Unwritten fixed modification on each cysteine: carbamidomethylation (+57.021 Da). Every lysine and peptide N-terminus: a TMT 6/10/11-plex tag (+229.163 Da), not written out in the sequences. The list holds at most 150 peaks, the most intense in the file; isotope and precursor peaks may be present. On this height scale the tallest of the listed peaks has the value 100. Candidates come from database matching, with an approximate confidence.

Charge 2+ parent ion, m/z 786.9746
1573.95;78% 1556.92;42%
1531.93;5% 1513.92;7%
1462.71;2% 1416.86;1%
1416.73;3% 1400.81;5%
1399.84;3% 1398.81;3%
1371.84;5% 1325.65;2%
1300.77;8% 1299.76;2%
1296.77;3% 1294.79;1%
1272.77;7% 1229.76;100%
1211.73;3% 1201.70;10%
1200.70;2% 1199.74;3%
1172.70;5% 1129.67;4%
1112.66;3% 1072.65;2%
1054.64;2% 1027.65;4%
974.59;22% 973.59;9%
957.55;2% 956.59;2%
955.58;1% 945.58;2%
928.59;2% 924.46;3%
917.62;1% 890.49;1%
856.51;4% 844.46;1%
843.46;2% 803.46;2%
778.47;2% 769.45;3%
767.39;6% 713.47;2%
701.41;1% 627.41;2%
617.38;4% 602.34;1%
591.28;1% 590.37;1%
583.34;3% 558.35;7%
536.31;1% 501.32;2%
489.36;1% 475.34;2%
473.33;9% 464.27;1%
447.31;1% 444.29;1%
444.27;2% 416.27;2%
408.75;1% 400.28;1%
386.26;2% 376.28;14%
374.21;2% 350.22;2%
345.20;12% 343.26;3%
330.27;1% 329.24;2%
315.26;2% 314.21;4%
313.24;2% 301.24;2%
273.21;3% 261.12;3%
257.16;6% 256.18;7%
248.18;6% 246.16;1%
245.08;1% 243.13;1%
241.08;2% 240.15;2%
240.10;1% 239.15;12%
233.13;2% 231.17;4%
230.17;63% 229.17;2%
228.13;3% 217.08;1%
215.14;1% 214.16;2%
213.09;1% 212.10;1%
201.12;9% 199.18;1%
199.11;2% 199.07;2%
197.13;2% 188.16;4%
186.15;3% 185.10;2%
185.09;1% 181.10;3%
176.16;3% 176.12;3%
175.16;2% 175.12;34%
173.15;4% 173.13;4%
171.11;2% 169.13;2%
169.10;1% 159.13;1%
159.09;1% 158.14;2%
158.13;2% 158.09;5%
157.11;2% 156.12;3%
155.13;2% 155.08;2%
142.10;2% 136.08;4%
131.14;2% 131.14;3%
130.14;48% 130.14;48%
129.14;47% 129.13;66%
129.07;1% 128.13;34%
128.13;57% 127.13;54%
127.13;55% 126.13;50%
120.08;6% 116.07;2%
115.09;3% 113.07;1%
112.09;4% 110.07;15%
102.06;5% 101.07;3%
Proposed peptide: DVRPYIVGAVVR 0.90
Modifications: only the fixed ones | Chemical formula: C69[13C]4H122N19[15N]O18 | Error: -0.3 ppm | Bonds covered: 8 of 11 | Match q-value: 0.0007 | Protein match: Leucine-rich repeat-containing protein 47 (LRRC47, Q8N1G4) | Position in protein: 331-342 | Precursor neutral mass: 1571.935 Da | Order not shown by the fragments: R3-Y5, I6-V7
Identified fragments: 175.12 is y1+ | 444.29 is y4+ | 501.32 is y5+ | 713.47 is y7+ | 345.20 is b1+ | 444.27 is b2+ | 1200.70 is b9+ | 1299.76 is b10+ | 157.11 is y1-H2O+ | 158.09 is y1-NH3+ | 256.18 is y2-H2O+ | 257.16 is y2-NH3+ | 1112.66 is y10-NH3+ | 1211.73 is y11-NH3+ | 583.34 is b3-NH3+ | 843.46 is b5-NH3+ | 416.27 is a2+ | 1172.70 is a9+ | 112.09 is immonium R-NH3 | 136.08 is immonium Y | 230.17 is intact tag | 126.13 is tag reporter | 127.13 is tag reporter | 127.13 is tag reporter | 128.13 is tag reporter | 128.13 is tag reporter | 129.13 is tag reporter | 129.14 is tag reporter | 130.14 is tag reporter | 130.14 is tag reporter | 131.14 is tag reporter | 131.14 is tag reporter | 176.12 is y1+ M+1 | 231.17 is intact tag M+1 | 844.46 is b5-NH3+ M+1

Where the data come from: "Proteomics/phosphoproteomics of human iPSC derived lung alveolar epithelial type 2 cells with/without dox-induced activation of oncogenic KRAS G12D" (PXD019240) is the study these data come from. The sample comes from Homo sapiens. Recorded for this sample: strain: iPSC line with NKX2-1 GFP and SFTPC tdTomato reporters; material: iPSC-derived alveolar epithelial type 2 cells; genotype: doxycycline-inducible KRAS G12D in AAVS1; extract: whole proteome; tmt mix: doxycycline vs vehicle. The protein sample was treated with trypsin for digestion. Data were collected on Q Exactive HF-X. These are deconvoluted peaks, so an ion of higher charge, the precursor included, can appear at its 1+ m/z.